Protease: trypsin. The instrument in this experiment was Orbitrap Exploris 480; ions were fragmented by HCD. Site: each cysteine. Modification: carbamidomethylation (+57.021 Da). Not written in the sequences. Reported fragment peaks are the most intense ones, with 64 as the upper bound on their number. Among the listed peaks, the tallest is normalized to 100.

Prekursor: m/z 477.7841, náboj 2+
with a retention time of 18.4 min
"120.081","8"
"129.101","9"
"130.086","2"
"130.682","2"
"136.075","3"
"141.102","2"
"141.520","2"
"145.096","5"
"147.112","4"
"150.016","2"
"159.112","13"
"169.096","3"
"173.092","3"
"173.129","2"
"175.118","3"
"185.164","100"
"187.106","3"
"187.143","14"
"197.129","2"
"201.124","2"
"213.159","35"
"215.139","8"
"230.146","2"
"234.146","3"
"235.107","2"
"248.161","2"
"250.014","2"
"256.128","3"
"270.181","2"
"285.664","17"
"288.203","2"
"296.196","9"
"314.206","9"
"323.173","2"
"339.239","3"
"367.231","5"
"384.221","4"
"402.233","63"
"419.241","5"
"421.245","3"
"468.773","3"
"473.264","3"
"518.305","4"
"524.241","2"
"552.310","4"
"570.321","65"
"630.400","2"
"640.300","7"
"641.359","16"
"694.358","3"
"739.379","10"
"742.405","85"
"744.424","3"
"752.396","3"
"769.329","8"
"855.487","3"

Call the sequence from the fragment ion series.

Precursor at m/z 477.7841 and 2+, hence neutral mass 953.554 Da.

Reading from the C-terminal end, the y series starts at water plus a proton (19.018):
y1 147.112: +128.094 = K
y2 248.161: +101.049 = T
y4 402.233: +154.072 = a gap consistent with G + P
y5 473.264: +71.031 = A
y6 570.321: +97.057 = P
y7 641.359: +71.038 = A
y8 742.405: +101.046 = T
y9 855.487: +113.082 = L/I
Going from the last y ion to the whole peptide (MH+): 99.07 = V

b series (read from the N-terminus; start 1.007, a proton):
b2 213.159: +212.152 = a gap consistent with L/I + V
b3 314.206: +101.047 = T

Sequence with mass gaps: VLTAPA[154.072 Da]TK. Any L could be I.

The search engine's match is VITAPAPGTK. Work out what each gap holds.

Gap 154.072 -> PG (154.074)
Total: 953.555 Da calculated, 953.554 Da from the precursor.

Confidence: high, 99%
Ion assignments: 129.101: y(1)-H2O, 130.086: y(1)-NH3, 141.102: internal AP-CO, 145.096: internal TA-CO, 147.112: y(1), 169.096: internal AP, 173.092: internal TA, 185.164: a(2), 187.143: internal IT-CO, 197.129: internal IT-H2O, 213.159: b(2), 215.139: internal IT, 230.146: y(2)-H2O, 248.161: y(2), 256.128: internal PGT, 285.664: y(6)^2+, 296.196: b(3)-H2O, 314.206: b(3), 367.231: b(4)-H2O, 384.221: y(4)-H2O, 402.233: y(4), 419.241: y(9)-H2O^2+, 468.773: precursor-H2O^2+, 473.264: y(5), 552.310: y(6)-H2O, 570.321: y(6), 641.359: y(7), 742.405: y(8), 855.487: y(9)